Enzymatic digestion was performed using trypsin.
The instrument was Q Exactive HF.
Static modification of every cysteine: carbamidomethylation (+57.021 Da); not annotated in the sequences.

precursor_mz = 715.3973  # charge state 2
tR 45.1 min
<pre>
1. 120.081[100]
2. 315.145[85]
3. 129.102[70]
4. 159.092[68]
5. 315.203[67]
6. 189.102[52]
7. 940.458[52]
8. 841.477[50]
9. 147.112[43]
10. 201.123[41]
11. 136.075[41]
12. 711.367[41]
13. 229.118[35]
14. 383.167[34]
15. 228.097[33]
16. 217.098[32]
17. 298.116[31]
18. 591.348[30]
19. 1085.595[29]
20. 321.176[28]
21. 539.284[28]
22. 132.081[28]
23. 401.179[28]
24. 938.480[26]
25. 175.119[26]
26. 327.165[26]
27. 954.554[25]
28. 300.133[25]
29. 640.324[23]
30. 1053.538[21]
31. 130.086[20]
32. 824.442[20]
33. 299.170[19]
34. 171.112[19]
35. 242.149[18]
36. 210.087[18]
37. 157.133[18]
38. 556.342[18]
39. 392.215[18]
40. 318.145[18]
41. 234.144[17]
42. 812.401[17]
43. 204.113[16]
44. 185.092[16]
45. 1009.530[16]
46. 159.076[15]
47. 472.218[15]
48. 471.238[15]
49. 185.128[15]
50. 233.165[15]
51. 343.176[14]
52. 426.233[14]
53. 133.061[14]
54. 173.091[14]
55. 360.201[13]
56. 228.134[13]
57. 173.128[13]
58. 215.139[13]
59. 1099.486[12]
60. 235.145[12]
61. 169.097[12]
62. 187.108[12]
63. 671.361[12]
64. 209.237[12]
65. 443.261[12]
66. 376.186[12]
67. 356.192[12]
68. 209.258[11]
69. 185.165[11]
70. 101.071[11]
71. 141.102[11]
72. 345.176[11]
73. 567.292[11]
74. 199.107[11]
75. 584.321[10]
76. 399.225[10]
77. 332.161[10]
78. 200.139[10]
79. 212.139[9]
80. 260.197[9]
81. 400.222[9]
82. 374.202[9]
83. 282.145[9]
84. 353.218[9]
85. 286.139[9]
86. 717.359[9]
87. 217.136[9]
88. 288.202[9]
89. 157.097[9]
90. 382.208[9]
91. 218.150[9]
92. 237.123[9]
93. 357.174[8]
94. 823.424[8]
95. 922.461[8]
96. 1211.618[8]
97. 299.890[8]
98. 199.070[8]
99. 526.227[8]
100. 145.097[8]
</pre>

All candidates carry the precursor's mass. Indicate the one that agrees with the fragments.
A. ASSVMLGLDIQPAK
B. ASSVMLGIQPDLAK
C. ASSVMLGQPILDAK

A: ASSVMLGLDIQPAK. Number of matched b and y ions: 11 for A, 8 for B and 7 for C.

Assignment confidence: good
Labelled peaks: 101.071 = Q immonium, 129.102 = y1-H2O, 130.086 = y1-NH3, 147.112 = y1, 159.076 = b2, 200.139 = y2-H2O, 201.123 = y2-NH3, 218.150 = y2, 228.097 = b3-H2O, 286.139 = internal GLD, 315.203 = y3, 318.145 = internal SVM, 327.165 = b4-H2O, 345.176 = b4, 357.174 = internal DIQ, 399.225 = internal LGLD, 426.233 = y4-NH3, 443.261 = y4, 556.342 = y5, 584.321 = y11-NH3^2, 671.361 = y6, 824.442 = y8-NH3, 841.477 = y8, 954.554 = y9, 1085.595 = y10